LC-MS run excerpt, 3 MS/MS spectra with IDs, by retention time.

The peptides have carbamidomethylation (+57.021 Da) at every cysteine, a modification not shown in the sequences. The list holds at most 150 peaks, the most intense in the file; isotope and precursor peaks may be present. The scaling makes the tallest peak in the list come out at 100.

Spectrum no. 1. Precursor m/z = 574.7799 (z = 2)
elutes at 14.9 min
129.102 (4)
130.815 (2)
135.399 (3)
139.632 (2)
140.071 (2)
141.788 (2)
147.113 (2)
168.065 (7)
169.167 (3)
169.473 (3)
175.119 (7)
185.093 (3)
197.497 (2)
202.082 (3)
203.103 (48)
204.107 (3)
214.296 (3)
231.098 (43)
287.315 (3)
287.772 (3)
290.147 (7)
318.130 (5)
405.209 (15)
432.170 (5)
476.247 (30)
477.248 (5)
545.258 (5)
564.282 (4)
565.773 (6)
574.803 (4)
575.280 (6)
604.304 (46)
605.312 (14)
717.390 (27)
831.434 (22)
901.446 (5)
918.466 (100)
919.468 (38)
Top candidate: TESNLQATER
Estimated confidence: 99%
Also possible: none
Modifications: none; Chemical formula: C45H77N15O20; Measured neutral mass: 1147.545 Da; Residues whose order the peaks leave open: T1-E2, T8-E9
Interpreted peaks: 918.466 [y8]; 203.103 [a2]; 604.304 [y5]; 231.098 [b2]; 919.468 [y8 iso1]; 476.247 [y4]; 717.390 [y6]; 831.434 [y7]; 405.209 [y3]; 605.312 [y5 iso1]; 175.119 [y1]; 565.773 [parent-H2O^2]; 318.130 [b3]; 545.258 [b5]; 901.446 [y8-NH3]; 432.170 [b4]; 477.248 [y4 iso1]; 202.082 [int. SN]; 204.107 [a2 iso1]

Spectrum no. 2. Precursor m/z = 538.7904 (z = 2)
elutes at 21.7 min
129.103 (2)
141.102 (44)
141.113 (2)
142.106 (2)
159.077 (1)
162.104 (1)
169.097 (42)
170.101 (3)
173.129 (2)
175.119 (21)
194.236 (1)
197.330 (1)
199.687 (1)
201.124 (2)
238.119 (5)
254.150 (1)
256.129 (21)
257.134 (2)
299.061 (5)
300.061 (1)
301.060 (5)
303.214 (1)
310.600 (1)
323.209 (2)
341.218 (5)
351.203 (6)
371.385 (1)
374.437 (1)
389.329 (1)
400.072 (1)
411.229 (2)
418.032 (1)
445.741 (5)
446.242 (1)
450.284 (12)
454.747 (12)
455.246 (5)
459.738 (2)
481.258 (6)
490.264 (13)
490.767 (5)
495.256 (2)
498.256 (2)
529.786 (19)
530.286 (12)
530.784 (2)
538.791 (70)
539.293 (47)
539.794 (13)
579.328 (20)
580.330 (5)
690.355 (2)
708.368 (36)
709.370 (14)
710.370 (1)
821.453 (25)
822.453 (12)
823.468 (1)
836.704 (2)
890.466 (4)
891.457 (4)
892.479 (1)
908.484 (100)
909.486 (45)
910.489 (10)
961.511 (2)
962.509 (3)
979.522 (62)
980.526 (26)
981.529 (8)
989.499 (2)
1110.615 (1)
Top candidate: PASLEEFKR
Estimated confidence: 99%
Also possible: none
Modifications: none; Chemical formula: C48H77N13O15; Measured neutral mass: 1075.566 Da; Residues whose order the peaks leave open: none
Interpreted peaks: 908.484 [y7]; 538.791 [parent^2]; 979.522 [y8]; 539.293 [parent^2 iso1]; 909.486 [y7 iso1]; 141.102 [a2]; 169.097 [b2]; 708.368 [y5]; 980.526 [y8 iso1]; 821.453 [y6]; 175.119 [y1]; 256.129 [b3]; 579.328 [y4]; 529.786 [parent-H2O^2]; 709.370 [y5 iso1]; 490.264 [y8^2]; 539.794 [parent^2 iso2]; 530.286 [parent-H2O^2 iso1]; 822.453 [y6 iso1]; 454.747 [y7^2]; 450.284 [y3]; 910.489 [y7 iso2]; 981.529 [y8 iso2]; 481.258 [y8-H2O^2]; 351.203 [b4-H2O]; 580.330 [y4 iso1]; 490.767 [y8^2 iso1]; 455.246 [y7^2 iso1]; 238.119 [b3-H2O]; 445.741 [y7-H2O^2]; 891.457 [y7-NH3]; 890.466 [y7-H2O]; 170.101 [b2 iso1]; 173.129 [int. SL-CO]; 498.256 [b5]; 961.511 [y8-H2O]; 411.229 [y6^2]; 530.784 [parent-H2O^2 iso2]; 142.106 [a2 iso1]; 257.134 [b3 iso1]; 690.355 [y5-H2O]; 201.124 [int. SL]; 710.370 [y5 iso2]; 446.242 [y7-H2O^2 iso1]; 303.214 [y2]; 159.077 [int. AS]

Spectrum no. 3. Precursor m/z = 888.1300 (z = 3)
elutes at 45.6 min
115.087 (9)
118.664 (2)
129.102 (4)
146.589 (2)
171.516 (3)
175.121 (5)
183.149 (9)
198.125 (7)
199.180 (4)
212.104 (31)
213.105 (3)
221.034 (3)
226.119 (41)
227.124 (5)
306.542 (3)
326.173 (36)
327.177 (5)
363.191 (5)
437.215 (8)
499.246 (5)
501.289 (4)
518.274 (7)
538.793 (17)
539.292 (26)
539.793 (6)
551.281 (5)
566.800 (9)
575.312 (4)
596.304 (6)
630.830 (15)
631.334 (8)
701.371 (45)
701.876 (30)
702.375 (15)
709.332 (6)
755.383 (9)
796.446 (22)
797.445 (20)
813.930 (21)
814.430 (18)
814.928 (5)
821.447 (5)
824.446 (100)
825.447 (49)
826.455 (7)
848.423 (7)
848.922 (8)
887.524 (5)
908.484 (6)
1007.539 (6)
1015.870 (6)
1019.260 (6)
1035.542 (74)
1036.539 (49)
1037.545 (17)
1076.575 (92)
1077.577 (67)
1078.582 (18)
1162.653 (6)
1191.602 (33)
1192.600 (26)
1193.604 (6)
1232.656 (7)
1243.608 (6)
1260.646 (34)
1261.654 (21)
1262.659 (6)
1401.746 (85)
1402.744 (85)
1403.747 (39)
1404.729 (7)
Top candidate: VSRPMGPVPNPQPIDPASLEEFKR at M+1
Estimated confidence: 90%
Also possible: none
Modifications: none; Chemical formula: C118H189N33O35S; Measured neutral mass: 2661.368 Da (M+1 peak); Residues whose order the peaks leave open: V1-P7, P9-N10, P13-I14, P16-A17, L19-K23
Interpreted peaks: 824.446 [b8]; 1076.575 [y9]; 1402.744 [y12 iso1]; 1401.746 [y12]; 1035.542 [b10]; 1077.577 [y9 iso1]; 825.447 [b8 iso1]; 1036.539 [b10 iso1]; 701.371 [y12^2]; 226.119 [int. PQ]; 1403.747 [y12 iso2]; 326.173 [int. PID]; 1260.646 [b12]; 1191.602 [y10]; 212.104 [int. PN]; 701.876 [y12^2 iso1]; 1192.600 [y10 iso1]; 539.292 [y9^2 iso1]; 796.446 [a8]; 1261.654 [b12 iso1]; 813.930 [y14^2]; 797.445 [a8 iso1]; 814.430 [y14^2 iso1]; 1078.582 [y9 iso2]; 538.793 [y9^2]; 1037.545 [b10 iso2]; 702.375 [y12^2 iso2]; 630.830 [b12^2]; 566.800 [b11^2]; 437.215 [int. PNPQ]; 631.334 [b12^2 iso1]; 826.455 [b8 iso2]; 1232.656 [a12]; 518.274 [b10^2]; 198.125 [int. PQ-CO]; 539.793 [y9^2 iso2]; 596.304 [y10^2]; 1262.659 [b12 iso2]; 1193.604 [y10 iso2]; 908.484 [y7]; 814.928 [y14^2 iso2]; 327.177 [int. PID iso1]; 821.447 [y6]; 175.121 [y1]; 227.124 [int. PQ iso1]; 551.281 [int. PQPID]; 363.191 [b7^2]; 213.105 [int. PN iso1]

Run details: Material from Homo sapiens was analysed. Precursors were fragmented using HCD.